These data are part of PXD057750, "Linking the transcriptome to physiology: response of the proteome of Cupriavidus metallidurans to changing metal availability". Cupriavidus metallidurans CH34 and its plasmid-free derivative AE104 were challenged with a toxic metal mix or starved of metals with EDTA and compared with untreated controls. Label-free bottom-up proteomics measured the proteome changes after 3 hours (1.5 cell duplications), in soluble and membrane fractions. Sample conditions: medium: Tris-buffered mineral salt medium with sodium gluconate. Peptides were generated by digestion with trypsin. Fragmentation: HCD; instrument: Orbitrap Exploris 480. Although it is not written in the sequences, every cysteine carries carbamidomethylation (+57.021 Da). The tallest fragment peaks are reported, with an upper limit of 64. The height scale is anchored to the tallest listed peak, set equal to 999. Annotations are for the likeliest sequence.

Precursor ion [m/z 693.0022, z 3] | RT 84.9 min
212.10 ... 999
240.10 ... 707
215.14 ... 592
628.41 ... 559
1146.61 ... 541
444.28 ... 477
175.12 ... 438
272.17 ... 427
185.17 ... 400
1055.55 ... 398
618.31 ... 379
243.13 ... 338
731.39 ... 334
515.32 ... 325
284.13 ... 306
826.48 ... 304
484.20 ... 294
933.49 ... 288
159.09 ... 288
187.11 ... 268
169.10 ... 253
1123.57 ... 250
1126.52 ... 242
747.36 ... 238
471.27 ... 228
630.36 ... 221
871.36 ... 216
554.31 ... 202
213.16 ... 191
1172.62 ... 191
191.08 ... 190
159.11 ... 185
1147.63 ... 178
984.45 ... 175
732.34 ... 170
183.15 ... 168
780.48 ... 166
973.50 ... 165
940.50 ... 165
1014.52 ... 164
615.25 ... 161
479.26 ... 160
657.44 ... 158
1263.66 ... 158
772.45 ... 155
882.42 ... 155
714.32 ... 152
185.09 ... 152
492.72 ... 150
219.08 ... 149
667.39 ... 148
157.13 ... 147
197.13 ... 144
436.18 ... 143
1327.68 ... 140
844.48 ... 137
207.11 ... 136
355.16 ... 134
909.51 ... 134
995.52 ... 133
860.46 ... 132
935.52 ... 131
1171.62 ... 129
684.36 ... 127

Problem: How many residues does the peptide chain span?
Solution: Number of residues: 19.

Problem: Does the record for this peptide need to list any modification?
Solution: Yes. Reportable: oxidation on M15.

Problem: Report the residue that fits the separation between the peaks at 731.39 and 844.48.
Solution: Taking the difference yields 113.09, in agreement with leucine or isoleucine (L/I), residue mass 113.08.

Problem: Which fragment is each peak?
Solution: 175.12 = y1 | 191.08 = a2 | 219.08 = b2 | 272.17 = y2 | 471.27 = y4 | 554.31 = y5-CH4SO | 618.31 = y5 | 667.39 = y6-CH4SO | 731.39 = y6 | 732.34 = b7-H2O | 780.48 = y7-CH4SO | 844.48 = y7 | 973.50 = y8 | 1263.66 = y12-CH4SO | 1327.68 = y12

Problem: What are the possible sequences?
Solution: SMTETTVPADAEILM[Oxidation]AQPR (almost certain)

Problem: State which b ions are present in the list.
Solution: b2.